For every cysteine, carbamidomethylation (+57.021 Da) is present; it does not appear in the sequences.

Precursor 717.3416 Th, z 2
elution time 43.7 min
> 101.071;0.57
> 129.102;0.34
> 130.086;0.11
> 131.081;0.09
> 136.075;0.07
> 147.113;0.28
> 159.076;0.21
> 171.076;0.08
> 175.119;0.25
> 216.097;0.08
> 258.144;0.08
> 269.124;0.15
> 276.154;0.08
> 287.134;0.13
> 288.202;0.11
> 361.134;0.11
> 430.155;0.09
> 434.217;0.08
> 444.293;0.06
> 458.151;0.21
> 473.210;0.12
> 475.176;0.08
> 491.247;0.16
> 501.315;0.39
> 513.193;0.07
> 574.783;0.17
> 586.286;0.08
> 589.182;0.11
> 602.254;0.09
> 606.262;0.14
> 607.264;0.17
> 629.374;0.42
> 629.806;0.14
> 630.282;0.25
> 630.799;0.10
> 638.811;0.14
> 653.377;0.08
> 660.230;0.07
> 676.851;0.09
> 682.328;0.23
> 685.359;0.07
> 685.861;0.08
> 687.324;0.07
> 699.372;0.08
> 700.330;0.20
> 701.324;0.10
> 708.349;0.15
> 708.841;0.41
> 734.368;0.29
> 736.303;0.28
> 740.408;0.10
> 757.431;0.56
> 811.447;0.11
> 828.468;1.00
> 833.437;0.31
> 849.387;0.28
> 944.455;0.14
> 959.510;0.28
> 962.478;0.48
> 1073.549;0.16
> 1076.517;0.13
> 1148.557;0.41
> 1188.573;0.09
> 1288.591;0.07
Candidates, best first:
- TGSDNMAQQGGVIR - 99%
Modifications: none
Formula: C56H96N20O22S
Theoretical neutral mass: 1432.6729 Da
Measured neutral mass: 1432.669 Da
Order not shown by the fragments: T1-G2, G11-V12
Marked peaks: 828.468 y_8, 101.071 imm. Q, 757.431 y_7, 629.374 y_6, 501.315 y_5, 959.510 y_9, 175.119 y_1, 159.076 b_2, 458.151 b_5-NH3, 1073.549 y_10, 361.134 b_4, 811.447 y_8-NH3, 288.202 y_2, 740.408 y_7-NH3, 1188.573 y_11, 131.081 a_2, 475.176 b_5, 586.286 y_11-NH3^2, 660.230 b_7-NH3, 444.293 y_4

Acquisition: Cleaved with trypsin. Fragmentation was carried out by HCD, with Orbitrap Exploris 480 as the instrument.